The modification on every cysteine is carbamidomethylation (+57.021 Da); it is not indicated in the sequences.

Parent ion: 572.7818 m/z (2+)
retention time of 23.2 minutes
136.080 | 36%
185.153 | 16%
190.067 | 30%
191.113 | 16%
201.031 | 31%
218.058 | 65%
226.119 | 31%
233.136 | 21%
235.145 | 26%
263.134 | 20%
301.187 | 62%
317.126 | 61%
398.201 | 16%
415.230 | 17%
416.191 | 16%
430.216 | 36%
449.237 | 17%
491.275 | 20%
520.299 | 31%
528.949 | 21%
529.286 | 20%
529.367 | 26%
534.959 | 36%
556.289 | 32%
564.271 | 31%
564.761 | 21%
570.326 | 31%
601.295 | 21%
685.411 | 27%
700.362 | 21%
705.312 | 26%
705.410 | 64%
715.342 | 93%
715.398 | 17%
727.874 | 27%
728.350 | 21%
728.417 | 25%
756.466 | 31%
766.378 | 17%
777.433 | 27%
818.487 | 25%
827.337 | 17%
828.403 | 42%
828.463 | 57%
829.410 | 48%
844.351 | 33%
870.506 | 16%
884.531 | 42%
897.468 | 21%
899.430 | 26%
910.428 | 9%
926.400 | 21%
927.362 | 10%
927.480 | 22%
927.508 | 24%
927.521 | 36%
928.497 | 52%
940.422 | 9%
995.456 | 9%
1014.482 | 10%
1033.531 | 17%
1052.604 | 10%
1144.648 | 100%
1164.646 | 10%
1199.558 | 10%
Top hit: GCVINWNPGK
Confidence: 0.99
Modifications: only the fixed ones | Formula: C50H77N15O14S | Monoisotopic mass: 1143.5495 Da | Precursor mass error: -0.4 ppm | Intensity explained: 30% | Cleavages seen: 6 of 9 | Stretches of unproven order: G1-C2, P8-K10
What each peak is: 301.187 y3, 415.230 y4, 601.295 y5, 715.342 y6, 828.463 y7, 927.508 y8, 218.058 b2, 317.126 b3, 430.216 b4, 844.351 b7, 398.201 y4-NH3, 827.337 b7-NH3, 190.067 a2, 564.271 parent-NH3++

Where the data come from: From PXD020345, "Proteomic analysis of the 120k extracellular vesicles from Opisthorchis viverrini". Organism of origin: Opisthorchis viverrini. Sample details: material: 120k extracellular vesicles from adult worm excretory/secretory products; medium: RPMI 1640 with 1% glucose; extract: intravesicular cargo proteins (sonication release); fraction: gel slice 5. Enzyme: trypsin. Note that the instrument was TripleTOF 6600.